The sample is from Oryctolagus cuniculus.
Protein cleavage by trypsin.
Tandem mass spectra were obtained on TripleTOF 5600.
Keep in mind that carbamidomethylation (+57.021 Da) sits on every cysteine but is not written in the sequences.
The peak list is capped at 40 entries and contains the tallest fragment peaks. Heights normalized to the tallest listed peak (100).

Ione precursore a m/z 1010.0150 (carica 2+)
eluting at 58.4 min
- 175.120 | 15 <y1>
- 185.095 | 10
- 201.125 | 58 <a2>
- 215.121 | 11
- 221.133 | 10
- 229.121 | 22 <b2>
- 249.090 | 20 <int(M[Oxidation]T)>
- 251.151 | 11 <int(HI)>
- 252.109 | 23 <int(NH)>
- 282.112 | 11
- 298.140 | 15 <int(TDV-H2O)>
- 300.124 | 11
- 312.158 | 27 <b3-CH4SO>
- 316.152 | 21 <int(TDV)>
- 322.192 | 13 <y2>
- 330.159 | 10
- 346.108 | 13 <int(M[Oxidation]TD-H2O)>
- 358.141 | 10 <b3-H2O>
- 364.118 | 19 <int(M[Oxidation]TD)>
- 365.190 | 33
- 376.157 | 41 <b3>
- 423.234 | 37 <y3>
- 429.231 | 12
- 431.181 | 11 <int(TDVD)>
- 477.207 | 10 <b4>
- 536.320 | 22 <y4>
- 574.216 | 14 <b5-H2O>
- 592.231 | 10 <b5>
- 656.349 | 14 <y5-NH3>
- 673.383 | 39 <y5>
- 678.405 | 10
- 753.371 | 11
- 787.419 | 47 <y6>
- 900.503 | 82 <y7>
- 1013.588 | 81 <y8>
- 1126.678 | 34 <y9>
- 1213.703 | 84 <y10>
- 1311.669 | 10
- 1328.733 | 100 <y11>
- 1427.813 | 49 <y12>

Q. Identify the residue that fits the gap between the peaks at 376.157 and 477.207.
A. Subtraction gives 101.050, which matches the residue mass of threonine (T) (101.048).

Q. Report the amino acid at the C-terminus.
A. Arginine (R)

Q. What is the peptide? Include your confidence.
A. DLM[Oxidation]TDVDSLILNHITFR
Chance of being right: 0.99
Other candidates: none in contention

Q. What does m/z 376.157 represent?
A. The peak at m/z 376.157 comes from b3, that is, the first 3 residues (DLM), charge 1+.

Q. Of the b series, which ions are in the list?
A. b2, b3, b4 and b5.